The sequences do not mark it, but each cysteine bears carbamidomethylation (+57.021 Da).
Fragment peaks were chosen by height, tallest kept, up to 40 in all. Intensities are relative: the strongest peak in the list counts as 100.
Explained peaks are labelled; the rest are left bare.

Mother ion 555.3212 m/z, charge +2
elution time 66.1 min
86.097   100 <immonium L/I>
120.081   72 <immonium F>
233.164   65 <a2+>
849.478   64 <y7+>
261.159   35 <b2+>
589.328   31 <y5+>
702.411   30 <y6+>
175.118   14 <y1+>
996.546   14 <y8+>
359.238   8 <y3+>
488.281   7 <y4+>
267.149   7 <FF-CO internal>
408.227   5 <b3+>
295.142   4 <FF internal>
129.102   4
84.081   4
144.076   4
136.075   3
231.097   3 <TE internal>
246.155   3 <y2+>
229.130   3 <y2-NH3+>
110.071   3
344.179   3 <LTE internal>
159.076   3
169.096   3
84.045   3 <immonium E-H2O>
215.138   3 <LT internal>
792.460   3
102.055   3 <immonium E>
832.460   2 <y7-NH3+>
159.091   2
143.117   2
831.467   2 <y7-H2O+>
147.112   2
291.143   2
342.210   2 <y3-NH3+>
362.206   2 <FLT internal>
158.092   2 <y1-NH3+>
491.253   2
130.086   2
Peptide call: IFFLTEIAR
Certainty: 99%
Precursor error: -0.2 ppm
Explained intensity: 93%
From protein: 4Fe-4S ferredoxin-type domain-containing protein (PTTT1_LOCUS18381, A0A8J9X1R0)
Residues: 11-19
Residues the ladder does not order: none

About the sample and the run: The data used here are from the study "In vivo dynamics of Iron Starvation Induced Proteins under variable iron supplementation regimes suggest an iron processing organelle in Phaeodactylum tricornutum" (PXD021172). The sample analysed here came from Phaeodactylum tricornutum. Sample details: material: cells. Proteolysis was carried out with trypsin. Run on Q Exactive Plus.